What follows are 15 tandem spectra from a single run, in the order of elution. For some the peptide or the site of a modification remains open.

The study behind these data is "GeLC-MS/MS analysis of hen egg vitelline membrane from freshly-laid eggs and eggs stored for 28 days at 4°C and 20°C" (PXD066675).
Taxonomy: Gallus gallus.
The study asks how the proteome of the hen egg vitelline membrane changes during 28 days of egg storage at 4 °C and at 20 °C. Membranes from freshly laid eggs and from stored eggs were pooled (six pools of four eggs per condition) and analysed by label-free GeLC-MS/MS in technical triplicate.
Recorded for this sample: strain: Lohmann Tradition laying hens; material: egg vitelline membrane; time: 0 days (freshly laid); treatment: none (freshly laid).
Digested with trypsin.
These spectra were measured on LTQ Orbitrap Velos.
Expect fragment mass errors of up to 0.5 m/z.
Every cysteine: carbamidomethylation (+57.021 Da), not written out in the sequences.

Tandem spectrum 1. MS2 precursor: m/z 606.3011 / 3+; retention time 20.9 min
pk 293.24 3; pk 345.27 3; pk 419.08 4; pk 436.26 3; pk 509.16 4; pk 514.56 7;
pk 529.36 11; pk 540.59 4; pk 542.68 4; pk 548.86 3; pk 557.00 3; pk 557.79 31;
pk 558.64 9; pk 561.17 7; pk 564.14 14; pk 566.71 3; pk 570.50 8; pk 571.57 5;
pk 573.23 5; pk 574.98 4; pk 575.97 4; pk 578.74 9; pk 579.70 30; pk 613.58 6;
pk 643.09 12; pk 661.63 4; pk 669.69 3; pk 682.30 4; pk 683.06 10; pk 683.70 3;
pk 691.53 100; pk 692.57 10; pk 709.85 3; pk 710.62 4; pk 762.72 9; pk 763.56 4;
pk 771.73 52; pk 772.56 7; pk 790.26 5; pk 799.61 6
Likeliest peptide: AGM[Oxidation]CPAVGSSPTRPTRR (90%)
Monoisotopic mass: 1815.8832 Da
Mass error: -1.0 ppm
Cleavages seen: 4 of 16
Measured neutral mass: 1815.881 Da
Matched peaks: y4 529.36 | y12 2+ 643.09 | y13 2+ 691.53 | y14 2+ 771.73 | b4 436.26 | y10 2+ or b12-H2O 2+ 557.79 | y14-H2O 2+ or y14-NH3 2+ 762.72

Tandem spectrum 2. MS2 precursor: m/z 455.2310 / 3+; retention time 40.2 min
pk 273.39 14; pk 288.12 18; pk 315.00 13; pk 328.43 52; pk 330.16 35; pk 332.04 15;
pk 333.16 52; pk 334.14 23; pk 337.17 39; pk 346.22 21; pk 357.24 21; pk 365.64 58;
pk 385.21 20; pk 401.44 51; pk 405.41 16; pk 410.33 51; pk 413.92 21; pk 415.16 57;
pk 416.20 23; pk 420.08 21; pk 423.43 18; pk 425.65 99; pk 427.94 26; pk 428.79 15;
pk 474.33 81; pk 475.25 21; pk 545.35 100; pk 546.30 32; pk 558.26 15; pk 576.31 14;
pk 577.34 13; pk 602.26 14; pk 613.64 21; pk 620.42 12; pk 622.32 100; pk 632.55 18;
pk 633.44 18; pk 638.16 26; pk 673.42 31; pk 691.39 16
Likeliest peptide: no reliable match
Measured neutral mass: 1362.671 Da

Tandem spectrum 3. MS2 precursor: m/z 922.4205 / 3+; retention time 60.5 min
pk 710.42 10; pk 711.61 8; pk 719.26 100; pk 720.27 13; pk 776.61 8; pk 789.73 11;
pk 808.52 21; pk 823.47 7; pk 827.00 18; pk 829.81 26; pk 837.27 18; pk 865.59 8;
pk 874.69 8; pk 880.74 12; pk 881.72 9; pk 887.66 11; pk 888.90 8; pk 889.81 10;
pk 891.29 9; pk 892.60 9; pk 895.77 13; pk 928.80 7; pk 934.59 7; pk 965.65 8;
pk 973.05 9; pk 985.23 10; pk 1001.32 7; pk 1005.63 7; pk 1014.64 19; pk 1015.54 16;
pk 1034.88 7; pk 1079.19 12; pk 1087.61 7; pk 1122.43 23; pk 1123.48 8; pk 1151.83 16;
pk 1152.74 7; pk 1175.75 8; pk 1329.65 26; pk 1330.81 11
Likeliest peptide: YDDESQCSKTDERPASYFAVAVAR (90%)
Monoisotopic mass: 2764.2399 Da
Mass error: -0.1 ppm
Cleavages seen: 9 of 23
Measured neutral mass: 2764.240 Da
Matched peaks: y11 1151.83 | y13 2+ 719.26 | y14 2+ 776.61 | y15 2+ 827.00 | y16 2+ 891.29 | y17 2+ 934.59 | y18 2+ 1014.64 | y20 2+ 1122.43 | b11 1329.65 | b20 2+ 1175.75 | y9-H2O 965.65 | y18-H2O 2+ 1005.63 | y11 isotope 1152.74 | b11 isotope 1330.81

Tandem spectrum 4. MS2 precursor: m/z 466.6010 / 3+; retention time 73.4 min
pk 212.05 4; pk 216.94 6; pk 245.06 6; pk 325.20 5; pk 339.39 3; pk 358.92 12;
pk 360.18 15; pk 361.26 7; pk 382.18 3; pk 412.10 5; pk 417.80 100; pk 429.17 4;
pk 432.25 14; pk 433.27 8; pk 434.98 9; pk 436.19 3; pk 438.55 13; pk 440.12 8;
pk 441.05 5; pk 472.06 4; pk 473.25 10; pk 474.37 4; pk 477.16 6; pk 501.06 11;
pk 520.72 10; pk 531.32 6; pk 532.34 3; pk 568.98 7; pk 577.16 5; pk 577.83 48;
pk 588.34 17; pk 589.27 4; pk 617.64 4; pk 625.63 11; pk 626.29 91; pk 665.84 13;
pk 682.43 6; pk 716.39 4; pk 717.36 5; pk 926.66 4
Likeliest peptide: FPNIPLKDLGQR (99%)
Monoisotopic mass: 1396.7827 Da
Mass error: -1.1 ppm
Cleavages seen: 8 of 11
Measured neutral mass: 1396.781 Da
Matched peaks: y3 360.18 | y4 473.25 | y5 588.34 | y6 716.39 | y6 2+ 358.92 | y8 926.66 | y9 2+ 520.72 | y10 2+ 577.83 | y11 2+ 626.29 | y11 3+ 417.80 | b2 245.06 | b4 472.06 | b6 682.43 | y4 isotope 474.37 | y5 isotope 589.27

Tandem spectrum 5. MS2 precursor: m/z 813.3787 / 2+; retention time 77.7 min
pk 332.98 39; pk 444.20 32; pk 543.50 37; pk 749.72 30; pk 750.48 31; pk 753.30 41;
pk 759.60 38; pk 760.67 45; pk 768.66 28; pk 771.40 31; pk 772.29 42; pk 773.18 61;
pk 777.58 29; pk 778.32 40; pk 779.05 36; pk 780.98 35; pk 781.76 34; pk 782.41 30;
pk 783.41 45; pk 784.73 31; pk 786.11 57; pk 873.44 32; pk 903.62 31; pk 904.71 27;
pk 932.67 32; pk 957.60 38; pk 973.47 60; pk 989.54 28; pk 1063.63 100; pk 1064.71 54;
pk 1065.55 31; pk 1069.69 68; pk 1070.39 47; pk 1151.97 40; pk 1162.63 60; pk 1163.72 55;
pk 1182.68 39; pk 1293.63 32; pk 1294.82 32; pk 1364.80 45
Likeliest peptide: M[Oxidation]NAMVCCSLVSIPK (95%)
Monoisotopic mass: 1624.7445 Da
Mass error: -1.0 ppm
Cleavages seen: 7 of 13
Measured neutral mass: 1624.743 Da
Matched peaks: y4 444.20 | y5 543.50 | y8 903.62 | y9 1063.63 | y10 1162.63 | y11 1293.63 | y12 1364.80 | b3 332.98 | b10 1182.68 | y9 isotope 1064.71 | y10 isotope 1163.72 | y11 isotope 1294.82

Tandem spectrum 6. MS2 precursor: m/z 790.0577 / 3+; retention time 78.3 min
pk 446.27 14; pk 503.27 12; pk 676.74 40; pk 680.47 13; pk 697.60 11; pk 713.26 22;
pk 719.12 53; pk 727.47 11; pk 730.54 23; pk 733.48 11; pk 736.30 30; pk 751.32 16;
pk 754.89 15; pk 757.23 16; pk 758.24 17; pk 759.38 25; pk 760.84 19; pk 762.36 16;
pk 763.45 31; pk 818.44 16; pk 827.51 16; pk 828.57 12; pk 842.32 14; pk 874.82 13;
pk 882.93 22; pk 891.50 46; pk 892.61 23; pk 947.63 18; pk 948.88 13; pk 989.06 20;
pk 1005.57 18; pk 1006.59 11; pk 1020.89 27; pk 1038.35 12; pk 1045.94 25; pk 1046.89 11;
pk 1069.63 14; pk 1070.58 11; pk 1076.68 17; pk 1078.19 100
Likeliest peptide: TINFEKLTEWTNPNTM[Oxidation]EKR (90%)
Monoisotopic mass: 2367.1529 Da
Mass error: -0.7 ppm
Cleavages seen: 9 of 18
Measured neutral mass: 2367.151 Da
Matched peaks: y5 680.47 | y7 891.50 | y8 1005.57 | y13 2+ 818.44 | y14 2+ 882.93 | y16 2+ 1020.89 | y17 3+ 719.12 | b6 733.48 | b8 947.63 | b9 1076.68 | y7 isotope 892.61 | y8 isotope 1006.59

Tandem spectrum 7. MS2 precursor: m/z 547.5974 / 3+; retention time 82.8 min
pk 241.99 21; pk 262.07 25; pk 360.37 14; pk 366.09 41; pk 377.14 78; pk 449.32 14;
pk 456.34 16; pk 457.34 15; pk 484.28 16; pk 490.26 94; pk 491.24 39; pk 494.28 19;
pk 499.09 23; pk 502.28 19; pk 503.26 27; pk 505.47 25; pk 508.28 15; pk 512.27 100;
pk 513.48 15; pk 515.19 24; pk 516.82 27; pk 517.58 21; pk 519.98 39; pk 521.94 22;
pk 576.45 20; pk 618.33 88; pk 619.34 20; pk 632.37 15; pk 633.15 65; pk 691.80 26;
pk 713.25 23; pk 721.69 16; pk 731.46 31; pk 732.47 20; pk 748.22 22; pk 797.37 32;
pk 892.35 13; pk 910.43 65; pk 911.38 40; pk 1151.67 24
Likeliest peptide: unidentified
Measured neutral mass: 1639.770 Da

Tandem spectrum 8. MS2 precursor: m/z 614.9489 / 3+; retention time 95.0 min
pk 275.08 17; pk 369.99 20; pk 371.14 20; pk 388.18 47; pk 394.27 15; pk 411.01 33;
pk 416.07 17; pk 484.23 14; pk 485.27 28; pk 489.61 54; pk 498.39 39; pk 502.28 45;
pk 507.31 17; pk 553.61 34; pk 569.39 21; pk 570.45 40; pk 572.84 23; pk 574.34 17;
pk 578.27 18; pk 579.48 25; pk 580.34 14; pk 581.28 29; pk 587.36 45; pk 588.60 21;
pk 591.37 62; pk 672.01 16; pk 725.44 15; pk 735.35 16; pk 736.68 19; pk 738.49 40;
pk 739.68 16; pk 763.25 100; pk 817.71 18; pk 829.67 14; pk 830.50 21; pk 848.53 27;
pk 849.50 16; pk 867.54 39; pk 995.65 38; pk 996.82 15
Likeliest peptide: GQSVEM[Oxidation]SIQEFGNSWK (99%)
Monoisotopic mass: 1841.8254 Da
Mass error: -0.3 ppm
Cleavages seen: 8 of 15
Measured neutral mass: 1841.825 Da
Matched peaks: y5 591.37 | y6 738.49 | y6 2+ 369.99 | y7 867.54 | y8 995.65 | y8 2+ 498.39 | y11 2+ 672.01 | y12 2+ 736.68 | y14 2+ 829.67 | b7 735.35 | b8 848.53 | b10 2+ 553.61 | y5-NH3 574.34 | b5-NH3 484.23 | b8-H2O 830.50 | y6 isotope 739.68 | y8 isotope 996.82

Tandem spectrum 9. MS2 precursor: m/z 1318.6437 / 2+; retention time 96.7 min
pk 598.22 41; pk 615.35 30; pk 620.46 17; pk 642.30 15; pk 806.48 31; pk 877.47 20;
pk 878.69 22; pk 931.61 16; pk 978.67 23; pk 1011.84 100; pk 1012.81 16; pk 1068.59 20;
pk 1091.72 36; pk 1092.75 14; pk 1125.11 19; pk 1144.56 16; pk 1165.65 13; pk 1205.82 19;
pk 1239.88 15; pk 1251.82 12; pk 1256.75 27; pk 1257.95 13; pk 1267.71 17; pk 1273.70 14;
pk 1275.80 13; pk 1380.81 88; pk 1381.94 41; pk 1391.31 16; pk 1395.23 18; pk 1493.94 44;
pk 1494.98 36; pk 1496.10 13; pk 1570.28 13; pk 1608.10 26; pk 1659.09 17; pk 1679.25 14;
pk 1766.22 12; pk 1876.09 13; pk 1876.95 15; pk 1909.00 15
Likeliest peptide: NLCNIPCSALLSSDITASVNCAKK (90%)
Monoisotopic mass: 2635.2768 Da
Mass error: -1.5 ppm
Cleavages seen: 9 of 23
Measured neutral mass: 2635.273 Da
Matched peaks: y5 620.46 | y7 806.48 | y8 877.47 | y9 978.67 | y10 1091.72 | y13 1380.81 | y14 1493.94 | y19 2+ 1011.84 | y21 2+ 1125.11 | b5 615.35 | b11 1256.75 | b15 1659.09 | y12-H2O 1275.80 | b5-NH3 598.22 | b11-NH3 1239.88 | a8 931.61 | y10 isotope 1092.75 | y13 isotope 1381.94 | y14 isotope 1494.98

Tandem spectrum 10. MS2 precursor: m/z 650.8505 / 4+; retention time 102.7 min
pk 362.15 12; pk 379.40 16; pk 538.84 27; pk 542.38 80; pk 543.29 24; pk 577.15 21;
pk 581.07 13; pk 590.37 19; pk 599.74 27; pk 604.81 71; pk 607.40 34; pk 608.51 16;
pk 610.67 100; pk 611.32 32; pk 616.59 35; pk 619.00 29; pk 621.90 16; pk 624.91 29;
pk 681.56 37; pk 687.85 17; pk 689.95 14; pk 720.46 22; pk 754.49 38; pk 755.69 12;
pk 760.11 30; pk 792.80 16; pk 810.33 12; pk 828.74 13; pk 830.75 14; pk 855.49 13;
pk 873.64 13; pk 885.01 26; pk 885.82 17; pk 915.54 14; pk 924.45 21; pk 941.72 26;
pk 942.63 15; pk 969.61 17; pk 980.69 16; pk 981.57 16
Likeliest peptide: ADHPFLFLIKHNPTNTIVYFGR (90%)
Monoisotopic mass: 2599.3700 Da
Mass error: +1.1 ppm
Cleavages seen: 9 of 21
Measured neutral mass: 2599.373 Da
Matched peaks: y3 379.40 | y4 542.38 | y6 754.49 | y7 855.49 | y8 969.61 | y14 2+ 830.75 | y19 3+ 760.11 | b6 681.56 | b8 941.72 | b15 2+ 873.64 | b16 2+ 924.45 | b16 3+ 616.59 | b17 2+ 980.69 | y4 isotope 543.29 | y6 isotope 755.69 | b8 isotope 942.63

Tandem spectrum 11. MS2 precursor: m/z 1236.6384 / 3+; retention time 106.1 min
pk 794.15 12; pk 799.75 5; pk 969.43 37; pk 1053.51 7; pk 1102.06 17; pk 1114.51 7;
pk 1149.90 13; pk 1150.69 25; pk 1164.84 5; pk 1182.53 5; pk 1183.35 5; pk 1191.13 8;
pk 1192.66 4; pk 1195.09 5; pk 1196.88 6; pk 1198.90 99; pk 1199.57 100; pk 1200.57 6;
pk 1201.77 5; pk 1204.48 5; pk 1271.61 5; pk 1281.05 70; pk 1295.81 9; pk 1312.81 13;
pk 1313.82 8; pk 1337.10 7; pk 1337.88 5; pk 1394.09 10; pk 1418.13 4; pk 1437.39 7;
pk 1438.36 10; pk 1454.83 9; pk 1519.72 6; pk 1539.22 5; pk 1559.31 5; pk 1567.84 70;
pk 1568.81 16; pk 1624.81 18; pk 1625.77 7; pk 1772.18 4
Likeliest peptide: SPYLNPYSNIYPPPPAPGPVPNYPTVTRPLICR (90%)
Monoisotopic mass: 3706.8970 Da
Mass error: -1.0 ppm
Cleavages seen: 8 of 32
Measured neutral mass: 3706.893 Da
Matched peaks: y13 2+ 794.15 | y17 2+ 969.43 | y20 2+ 1102.06 | y22 2+ 1198.90 | y22 3+ 799.75 | y24 2+ 1337.10 | y25 2+ 1394.09 | y26 2+ 1437.39 | y29 2+ 1624.81 | b11 1312.81 | y21 2+ or b10 1149.90 | b11 isotope 1313.82

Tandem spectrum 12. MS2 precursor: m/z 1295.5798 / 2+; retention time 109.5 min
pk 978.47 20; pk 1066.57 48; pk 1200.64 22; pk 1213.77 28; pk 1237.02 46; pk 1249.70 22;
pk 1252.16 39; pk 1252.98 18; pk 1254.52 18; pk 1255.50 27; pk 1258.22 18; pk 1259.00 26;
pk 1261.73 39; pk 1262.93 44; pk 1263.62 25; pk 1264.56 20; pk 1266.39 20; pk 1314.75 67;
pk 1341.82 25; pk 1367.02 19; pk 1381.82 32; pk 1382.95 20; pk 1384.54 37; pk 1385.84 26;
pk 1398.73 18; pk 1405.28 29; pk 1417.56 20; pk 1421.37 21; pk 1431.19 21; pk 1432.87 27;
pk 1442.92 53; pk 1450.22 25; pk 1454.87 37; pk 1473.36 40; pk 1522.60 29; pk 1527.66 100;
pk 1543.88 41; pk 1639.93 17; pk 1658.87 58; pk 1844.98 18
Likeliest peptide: ISVTESEWDTGATFSCVVEGEMR (90%)
Monoisotopic mass: 2589.1363 Da
Mass error: +3.4 ppm
Cleavages seen: 8 of 22
Measured neutral mass: 2589.145 Da
Matched peaks: y9 1066.57 | y10 1213.77 | y11 1314.75 | y12 1385.84 | y13 1442.92 | y14 1543.88 | y15 1658.87 | y16 1844.98

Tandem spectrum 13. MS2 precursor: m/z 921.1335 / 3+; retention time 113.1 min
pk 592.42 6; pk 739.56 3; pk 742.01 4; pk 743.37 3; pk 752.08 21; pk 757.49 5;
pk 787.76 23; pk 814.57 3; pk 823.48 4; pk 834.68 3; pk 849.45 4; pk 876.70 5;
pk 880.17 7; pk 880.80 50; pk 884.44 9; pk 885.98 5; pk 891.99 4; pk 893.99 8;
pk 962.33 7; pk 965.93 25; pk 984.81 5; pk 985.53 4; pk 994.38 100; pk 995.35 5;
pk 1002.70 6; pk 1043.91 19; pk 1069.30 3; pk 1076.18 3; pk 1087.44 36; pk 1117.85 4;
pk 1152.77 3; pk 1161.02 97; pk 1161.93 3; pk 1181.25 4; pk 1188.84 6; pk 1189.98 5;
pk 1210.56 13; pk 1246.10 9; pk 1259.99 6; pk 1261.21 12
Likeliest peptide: AGITVFSVGVAWAPLDDLKDM[Oxidation]ASEPR (90%)
Monoisotopic mass: 2760.3793 Da
Mass error: -0.2 ppm
Cleavages seen: 11 of 25
Measured neutral mass: 2760.379 Da
Matched peaks: y13 2+ 752.08 | y14 2+ 787.76 | y15 2+ 880.80 | y17 2+ 965.93 | y18 2+ 994.38 | y19 2+ 1043.91 | y20 2+ 1087.44 | y21 2+ 1161.02 | y22 2+ 1210.56 | b11 1002.70 | b12 1188.84 | b13 1259.99 | b23 2+ 1181.25 | b24 2+ 1246.10 | b8-H2O 757.49 | b9-H2O 814.57 | b12 isotope 1189.98

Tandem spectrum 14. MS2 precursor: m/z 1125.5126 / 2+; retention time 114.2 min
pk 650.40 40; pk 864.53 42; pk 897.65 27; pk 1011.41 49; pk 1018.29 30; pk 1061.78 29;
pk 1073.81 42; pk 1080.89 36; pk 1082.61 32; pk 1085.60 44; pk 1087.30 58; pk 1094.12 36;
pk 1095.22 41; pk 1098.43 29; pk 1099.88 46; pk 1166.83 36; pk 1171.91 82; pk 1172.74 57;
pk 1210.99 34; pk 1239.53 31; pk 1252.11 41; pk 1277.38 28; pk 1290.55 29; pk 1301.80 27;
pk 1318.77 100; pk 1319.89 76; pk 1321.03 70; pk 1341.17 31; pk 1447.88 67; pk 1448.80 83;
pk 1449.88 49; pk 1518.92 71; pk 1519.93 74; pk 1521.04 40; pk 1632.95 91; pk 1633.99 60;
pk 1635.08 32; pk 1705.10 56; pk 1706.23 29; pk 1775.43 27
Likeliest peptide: MGSISAANAEFCFDVFNELK (90%)
Monoisotopic mass: 2249.0133 Da
Mass error: -1.2 ppm
Cleavages seen: 8 of 19
Measured neutral mass: 2249.011 Da
Matched peaks: y5 650.40 | y7 864.53 | y9 1171.91 | y10 1318.77 | y11 1447.88 | y12 1518.92 | y13 1632.95 | b12 1239.53 | y10-NH3 1301.80 | b11-H2O 1061.78 | y9 isotope 1172.74 | y10 isotope 1319.89 | y12 isotope 1519.93 | y13 isotope 1633.99

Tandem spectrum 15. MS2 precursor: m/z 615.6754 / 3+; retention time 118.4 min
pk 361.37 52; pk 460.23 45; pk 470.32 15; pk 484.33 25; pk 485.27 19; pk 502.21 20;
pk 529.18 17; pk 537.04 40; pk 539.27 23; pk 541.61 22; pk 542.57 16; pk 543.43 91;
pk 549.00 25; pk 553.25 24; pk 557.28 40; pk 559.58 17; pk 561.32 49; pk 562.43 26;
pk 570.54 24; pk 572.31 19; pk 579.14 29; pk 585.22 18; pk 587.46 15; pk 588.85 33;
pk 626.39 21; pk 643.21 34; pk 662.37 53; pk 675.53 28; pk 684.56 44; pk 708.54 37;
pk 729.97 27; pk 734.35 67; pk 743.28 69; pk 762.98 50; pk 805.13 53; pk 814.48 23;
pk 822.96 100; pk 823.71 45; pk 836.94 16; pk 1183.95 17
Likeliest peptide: SLWDILKLDVTTVADR (99%)
Monoisotopic mass: 1844.0044 Da
Mass error: +0.0 ppm
Cleavages seen: 8 of 15
Measured neutral mass: 1844.004 Da
Matched peaks: y3 361.37 | y4 460.23 | y5 561.32 | y6 662.37 | y10 2+ 559.58 | y13 2+ 729.97 | y14 2+ 822.96 | y14 3+ 549.00 | b4 502.21 | b11 2+ 643.21 | b13 2+ 743.28 | b4-H2O 484.33 | b12-H2O 2+ 684.56